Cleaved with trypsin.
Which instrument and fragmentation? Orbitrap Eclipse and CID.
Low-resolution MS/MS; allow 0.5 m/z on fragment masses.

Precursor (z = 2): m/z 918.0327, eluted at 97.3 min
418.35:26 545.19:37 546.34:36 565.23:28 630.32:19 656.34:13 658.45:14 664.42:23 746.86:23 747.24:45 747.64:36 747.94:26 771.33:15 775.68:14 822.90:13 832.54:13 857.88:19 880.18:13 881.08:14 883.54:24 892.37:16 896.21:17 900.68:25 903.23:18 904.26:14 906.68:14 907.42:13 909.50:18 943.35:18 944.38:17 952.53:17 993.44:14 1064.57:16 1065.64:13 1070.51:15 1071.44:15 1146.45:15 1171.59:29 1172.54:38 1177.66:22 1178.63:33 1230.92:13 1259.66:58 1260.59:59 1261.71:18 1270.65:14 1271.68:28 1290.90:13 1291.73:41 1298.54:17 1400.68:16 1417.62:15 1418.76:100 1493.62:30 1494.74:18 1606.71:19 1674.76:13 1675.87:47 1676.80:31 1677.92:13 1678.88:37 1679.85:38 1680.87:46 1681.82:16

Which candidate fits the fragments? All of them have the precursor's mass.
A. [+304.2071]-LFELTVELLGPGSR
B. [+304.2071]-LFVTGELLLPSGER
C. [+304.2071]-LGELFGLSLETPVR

Choice B ([+304.2071]-LFVTGELLLPSGER). Number of matched b and y ions: 4 for A, 14 for B and 2 for C.

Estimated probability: 0.99
Annotated peaks: b1 at 418.35; y5 at 545.19; b2 at 565.23; y6 at 658.45; b3 at 664.42; y7 at 771.33; b7 at 1064.57; b7 isotope at 1065.64; y10 at 1070.51; y11 at 1171.59; b8 at 1177.66; y12 at 1270.65; b9 at 1290.90; y13-17 at 1400.68; y13 at 1417.62